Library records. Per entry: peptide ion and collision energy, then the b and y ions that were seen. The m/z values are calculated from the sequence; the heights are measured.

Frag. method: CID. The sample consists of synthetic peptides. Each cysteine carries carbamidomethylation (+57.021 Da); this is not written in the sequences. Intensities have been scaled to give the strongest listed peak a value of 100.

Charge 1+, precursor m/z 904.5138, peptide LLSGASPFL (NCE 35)
-----
279.1703;10 y2
314.2074;3 b3
371.2289;3 b4
376.2231;94 y3
442.2660;8 b5
463.2551;62 y4
529.2980;100 b6
534.2922;3 y5
591.3137;12 y6
626.3508;9 b7
678.3457;100 y7
773.4192;100 b8
791.4298;11 y8
-----

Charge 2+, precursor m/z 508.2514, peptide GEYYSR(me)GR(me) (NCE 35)
-----
187.0713;3 b2
189.1346;3 y1
246.1561;6 y2
252.1561;1 y4^2+
333.6877;4 y5^2+
350.1347;6 b3
415.2194;100 y6^2+
479.7407;2 y7^2+
503.3048;1 y4
666.3682;2 y5
770.3468;2 b6
827.3682;5 b7
-----

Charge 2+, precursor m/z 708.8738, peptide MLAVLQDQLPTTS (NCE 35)
-----
207.0975;1 y2
245.1318;2 b2
316.1689;8 b3
405.1980;64 y4
415.2374;13 b4
518.2820;15 y5
528.3214;12 b5
646.3406;7 y6
656.3800;93 b6
761.3676;43 y7
771.4069;18 b7
889.4261;14 y8
899.4655;16 b8
1002.5102;24 y9
1012.5496;100 b9
1101.5786;8 y10
1109.6023;2 b10
1210.6500;8 b11
-----

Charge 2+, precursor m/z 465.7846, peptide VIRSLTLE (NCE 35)
-----
148.0604;21 y1
213.1598;20 b2
228.6501;2 b4^2+
261.1445;35 y2
335.7159;4 b6^2+
362.1922;15 y3
369.2609;22 b3
392.2580;19 b7^2+
416.2504;5 y7^2+
456.2929;100 b4
475.2762;3 y4
562.3083;8 y5
569.3770;22 b5
670.4246;41 b6
718.4094;65 y6
783.5087;82 b7
831.4935;3 y7
-----

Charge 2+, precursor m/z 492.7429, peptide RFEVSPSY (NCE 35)
-----
182.0812;21 y1
269.1132;3 y2
358.6899;4 b6^2+
366.1660;86 y3
402.2060;5 b7^2+
433.2194;3 b3
453.1980;29 y4
532.2878;35 b4
552.2664;2 y5
619.3198;100 b5
716.3726;1 b6
803.4046;44 b7
-----

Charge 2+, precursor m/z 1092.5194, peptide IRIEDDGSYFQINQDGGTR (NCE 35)
-----
383.2765;2 b3
390.2096;53 y4
505.2365;2 y5
512.3191;10 b4
598.7828;1 b10^2+
627.3461;66 b5
633.2951;2 y6
742.3730;100 b6
747.3380;7 y7
799.3945;1 b7
860.4221;6 y8
886.4265;2 b8
954.9398;1 b17^2+
988.4807;6 y9
1005.4636;1 b18^2+
1049.4899;8 b9
1135.5491;6 y10
1196.5582;3 b10
1298.6124;4 y11
1324.6168;4 b11
1385.6444;3 y12
1437.7009;3 b12
1442.6659;56 y13
1551.7438;1 b13
1557.6929;21 y14
1672.7197;3 y15
1794.8293;13 b15
-----

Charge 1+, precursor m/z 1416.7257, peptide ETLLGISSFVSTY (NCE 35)
-----
457.2657;3 b4
469.2293;2 y4
514.2871;2 b5
616.2977;2 y5
627.3712;10 b6
714.4033;5 b7
790.3618;13 y7
801.4352;7 b8
903.4458;4 y8
948.5037;26 b9
960.4673;14 y9
1047.5721;100 b10
1073.5514;13 y10
1134.6041;22 b11
1186.6354;6 y11
1235.6519;29 b12
-----

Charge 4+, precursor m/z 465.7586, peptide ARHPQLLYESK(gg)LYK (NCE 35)
-----
147.1128;8 y1
212.1337;1 y3^2+
228.1455;5 b2
294.4958;2 y6^3+
295.6615;14 b5^2+
310.1761;54 y2
333.2027;6 y4^2+
348.8502;2 y7^3+
352.2036;18 b6^2+
365.2044;57 b3
370.2014;2 b9^3+
376.7187;24 y5^2+
386.5449;2 y8^3+
399.2121;3 b10^3+
408.7456;68 b7^2+
423.2602;44 y3
424.2396;13 y9^3+
441.2400;4 y6^2+
479.9247;14 b11^3+
490.2773;44 b8^2+
499.2767;100 y11^3+
517.6194;37 b12^3+
522.7717;4 y7^2+
544.9630;1 y12^3+
554.7985;72 b9^2+
571.9739;50 b13^3+
579.3137;4 y8^2+
590.3157;8 b5
596.9967;1 y13^3+
598.3146;24 b10^2+
635.8557;3 y9^2+
665.3981;13 y4
703.3998;4 b6
719.3835;6 b11^2+
748.4114;2 y11^2+
752.4301;18 y5
775.9255;3 b12^2+
816.4839;7 b7
881.4727;3 y6
979.5472;1 b8
-----

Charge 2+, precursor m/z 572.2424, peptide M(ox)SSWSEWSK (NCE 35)
-----
235.0747;21 b2
275.1370;1 y4^2+
322.1067;14 b3
411.6927;2 y6^2+
498.7247;4 y8^2+
508.1860;4 b4
549.2667;10 y4
822.3781;25 y6
909.4101;100 y7
910.3400;16 b7
996.4421;4 y8
997.3720;5 b8
-----